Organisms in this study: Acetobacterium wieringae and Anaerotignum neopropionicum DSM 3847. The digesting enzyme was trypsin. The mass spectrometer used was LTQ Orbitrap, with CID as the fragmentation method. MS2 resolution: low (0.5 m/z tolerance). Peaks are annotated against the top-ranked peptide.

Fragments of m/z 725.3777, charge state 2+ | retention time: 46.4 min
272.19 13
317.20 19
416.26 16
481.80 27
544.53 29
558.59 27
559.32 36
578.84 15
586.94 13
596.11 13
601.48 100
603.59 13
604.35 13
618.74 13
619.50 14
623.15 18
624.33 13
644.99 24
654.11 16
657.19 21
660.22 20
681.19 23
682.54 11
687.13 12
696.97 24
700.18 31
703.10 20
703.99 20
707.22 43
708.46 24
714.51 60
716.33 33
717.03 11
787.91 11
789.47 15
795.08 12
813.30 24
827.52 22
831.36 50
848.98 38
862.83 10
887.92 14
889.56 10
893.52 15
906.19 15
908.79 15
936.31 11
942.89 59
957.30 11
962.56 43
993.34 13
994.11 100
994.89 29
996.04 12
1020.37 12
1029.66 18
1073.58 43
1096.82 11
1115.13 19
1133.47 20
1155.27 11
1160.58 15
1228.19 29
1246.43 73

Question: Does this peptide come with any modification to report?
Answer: No reportable modification.

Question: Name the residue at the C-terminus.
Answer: Lysine (K)

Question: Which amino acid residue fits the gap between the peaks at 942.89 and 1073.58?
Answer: Delta = 130.69; match: methionine (M) (residue mass 131.04).

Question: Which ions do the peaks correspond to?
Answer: 317.20: y3 +LGK; 416.26: y4 +V; 544.53: y5 +Q; 601.48: y6 +G; 714.51: y7 +I; 827.52: y8 +L; 942.89: y9 +D; 1073.58: y10 +M; 1160.58: y11 +S; 623.15: b6; 1133.47: b11; 1246.43: b12 +L; 272.19: b3-H2O; 831.36: b8-H2O; 716.33: parent-H2O++

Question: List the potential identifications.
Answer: MSASMDLIGQVLGK
ID confidence: firm, 99%
Could also be: none

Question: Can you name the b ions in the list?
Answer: b6, b11 and b12.

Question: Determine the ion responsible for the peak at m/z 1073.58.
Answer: You are looking at y10 at m/z 1073.58, which corresponds to the last 10 residues (MDLIGQVLGK), charge 1+.

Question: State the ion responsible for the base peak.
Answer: At m/z 601.48: y6, corresponding to the last 6 residues (GQVLGK), charge 1+.

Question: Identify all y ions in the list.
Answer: y3, y4, y5, y6, y7, y8, y9, y10 and y11.